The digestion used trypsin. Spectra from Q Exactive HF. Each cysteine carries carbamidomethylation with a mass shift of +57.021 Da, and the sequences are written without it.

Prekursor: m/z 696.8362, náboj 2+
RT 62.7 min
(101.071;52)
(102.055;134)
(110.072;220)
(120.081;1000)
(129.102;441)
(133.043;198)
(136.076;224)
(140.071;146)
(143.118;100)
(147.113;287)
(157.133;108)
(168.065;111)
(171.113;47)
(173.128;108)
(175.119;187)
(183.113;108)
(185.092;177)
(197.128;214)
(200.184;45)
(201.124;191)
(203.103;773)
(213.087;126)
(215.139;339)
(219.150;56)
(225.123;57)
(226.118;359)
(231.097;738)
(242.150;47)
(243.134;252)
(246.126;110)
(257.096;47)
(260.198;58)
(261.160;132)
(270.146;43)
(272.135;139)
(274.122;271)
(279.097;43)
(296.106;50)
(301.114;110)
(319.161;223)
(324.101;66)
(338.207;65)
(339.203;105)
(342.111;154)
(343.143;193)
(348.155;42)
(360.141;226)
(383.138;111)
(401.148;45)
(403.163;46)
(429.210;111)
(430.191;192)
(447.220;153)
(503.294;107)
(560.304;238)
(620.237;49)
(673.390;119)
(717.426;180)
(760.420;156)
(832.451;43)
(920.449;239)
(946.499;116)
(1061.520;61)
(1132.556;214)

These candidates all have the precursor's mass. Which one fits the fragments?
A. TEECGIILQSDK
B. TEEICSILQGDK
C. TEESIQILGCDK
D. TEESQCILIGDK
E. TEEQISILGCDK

The answer is B.

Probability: 99%
Annotated peaks:
y1 +K: 147.11
y3 +GD: 319.16
y4 +Q: 447.22
y5 +L: 560.30
y6 +I: 673.39
y7 +S: 760.42
y8 +C: 920.45
b2 +TE: 231.10
b3 +E: 360.14
y1-H2O: 129.10
y4-H2O: 429.21
y4-NH3: 430.19
b2-H2O: 213.09
a2: 203.10
int. QGD: 301.11
int. EIC: 403.16
imm. Q: 101.07
imm. E: 102.06
imm. C(cam): 133.04